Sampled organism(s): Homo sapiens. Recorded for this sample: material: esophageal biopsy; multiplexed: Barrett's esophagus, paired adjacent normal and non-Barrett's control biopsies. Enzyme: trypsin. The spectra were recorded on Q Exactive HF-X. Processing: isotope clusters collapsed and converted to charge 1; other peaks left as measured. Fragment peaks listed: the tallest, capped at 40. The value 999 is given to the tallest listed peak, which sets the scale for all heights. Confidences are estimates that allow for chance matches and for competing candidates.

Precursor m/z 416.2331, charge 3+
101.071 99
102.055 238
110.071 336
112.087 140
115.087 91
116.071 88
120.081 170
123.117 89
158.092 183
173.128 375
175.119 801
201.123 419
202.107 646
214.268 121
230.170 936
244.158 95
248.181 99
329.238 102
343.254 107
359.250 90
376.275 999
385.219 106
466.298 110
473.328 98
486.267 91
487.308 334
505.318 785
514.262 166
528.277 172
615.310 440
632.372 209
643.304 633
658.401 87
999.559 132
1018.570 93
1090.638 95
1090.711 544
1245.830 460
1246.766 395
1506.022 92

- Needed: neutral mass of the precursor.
  In daltons, 1245.677, from (m/z − 1.00728) × 3.

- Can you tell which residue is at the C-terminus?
  Lysine [K].

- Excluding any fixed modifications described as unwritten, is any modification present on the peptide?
  Yes (a TMT 6/10/11-plex tag on K8).

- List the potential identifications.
  DLREEVEK[+229.1629] - near certain, 99%

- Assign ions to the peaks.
  immonium E: 102.055
immonium R-NH3: 112.087
a2: 201.123
intact tag: 230.170
y2-H2O²⁺: 244.158
y1-NH3: 359.250
y1: 376.275
b3: 385.219
a4: 486.267
y2-H2O: 487.308
y2: 505.318
b4: 514.262
internal LREE: 528.277
a5: 615.310
b5: 643.304
y6: 1018.570

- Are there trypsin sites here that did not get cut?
  missed=1; after R3.